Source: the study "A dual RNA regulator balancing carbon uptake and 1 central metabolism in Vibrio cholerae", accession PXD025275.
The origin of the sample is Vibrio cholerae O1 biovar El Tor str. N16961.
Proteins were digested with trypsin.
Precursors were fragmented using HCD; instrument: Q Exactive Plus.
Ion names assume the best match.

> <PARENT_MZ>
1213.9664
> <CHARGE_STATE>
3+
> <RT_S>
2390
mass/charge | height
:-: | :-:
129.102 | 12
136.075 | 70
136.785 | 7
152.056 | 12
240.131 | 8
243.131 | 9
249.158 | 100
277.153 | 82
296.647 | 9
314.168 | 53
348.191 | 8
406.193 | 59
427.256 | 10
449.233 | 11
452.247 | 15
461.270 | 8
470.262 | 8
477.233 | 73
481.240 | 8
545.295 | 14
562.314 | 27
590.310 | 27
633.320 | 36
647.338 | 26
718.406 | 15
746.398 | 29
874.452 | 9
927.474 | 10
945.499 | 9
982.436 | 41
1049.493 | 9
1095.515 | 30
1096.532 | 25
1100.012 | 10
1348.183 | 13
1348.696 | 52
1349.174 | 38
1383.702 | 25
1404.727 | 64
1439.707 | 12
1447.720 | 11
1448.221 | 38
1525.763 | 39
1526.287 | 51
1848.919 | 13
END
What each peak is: 452.247 y4; 982.436 y9; 1095.515 y10; 1404.727 y13; 1049.493 y19++; 1348.183 y25++; 1383.702 y26++; 1447.720 y27++; 1525.763 y29++; 277.153 b2; 406.193 b3; 477.233 b4; 590.310 b5; 647.338 b6; 746.398 b7; 874.452 b8; 945.499 b9; 129.102 y1-H2O; 927.474 b9-H2O; 249.158 a2; 449.233 a4; 562.314 a5; 718.406 a7; 243.131 internal LE; 314.168 internal LEA; 136.075 Y immonium; 1448.221 y27++ M+1
Proposed peptides:
1. YLEALGVQAGQLSIVSYGEEKPLVLGQSEEAYAK, 0.90
Precursor mass error: +1.5 ppm; Cleavages seen: 13 of 33; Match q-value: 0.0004; Source protein: Peptidoglycan-associated lipoprotein (pal, Q9KR12); Location: 131-164; Taxon: Vibrio cholerae; Observed mass: 3638.877 Da; Order taken from the database: Y1-L2, G10-V15, S16-K21, P22-V24, G26-E30, A31-K34